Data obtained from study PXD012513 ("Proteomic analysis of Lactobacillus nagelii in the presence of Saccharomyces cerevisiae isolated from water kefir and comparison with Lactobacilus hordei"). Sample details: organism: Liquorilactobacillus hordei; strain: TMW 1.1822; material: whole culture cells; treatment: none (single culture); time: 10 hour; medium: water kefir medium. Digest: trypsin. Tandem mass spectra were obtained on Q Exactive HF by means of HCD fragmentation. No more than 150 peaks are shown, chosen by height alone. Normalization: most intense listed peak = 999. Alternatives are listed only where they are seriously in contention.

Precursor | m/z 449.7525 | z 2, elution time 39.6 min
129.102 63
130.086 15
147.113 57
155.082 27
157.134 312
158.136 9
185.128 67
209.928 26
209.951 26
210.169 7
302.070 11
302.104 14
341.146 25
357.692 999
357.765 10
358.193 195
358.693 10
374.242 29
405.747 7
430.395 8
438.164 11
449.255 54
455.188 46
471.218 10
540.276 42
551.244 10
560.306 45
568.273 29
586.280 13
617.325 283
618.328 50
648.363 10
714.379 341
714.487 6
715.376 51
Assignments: [(147.113, "y1 +K"), (374.242, "y3 +NL"), (560.306, "y5 +GE"), (617.325, "y6 +G"), (714.379, "y7 +P"), (357.692, "y7²⁺"), (185.128, "b2 +AI"), (129.102, "y1-H2O"), (130.086, "y1-NH3"), (157.134, "a2"), (155.082, "internal PG"), (341.146, "internal PGGE"), (455.188, "internal PGGEN"), (568.273, "internal PGGENL"), (158.136, "a2 M+1"), (358.193, "y7²⁺ M+1"), (358.693, "y7²⁺ M+2"), (618.328, "y6 M+1"), (715.376, "y7 M+1")]
Potential peptides:
#1 AIPGGENLK (99%)
Modified residues: none | Error: -1.7 ppm | Matched intensity: 91% | Bonds covered: 5 of 8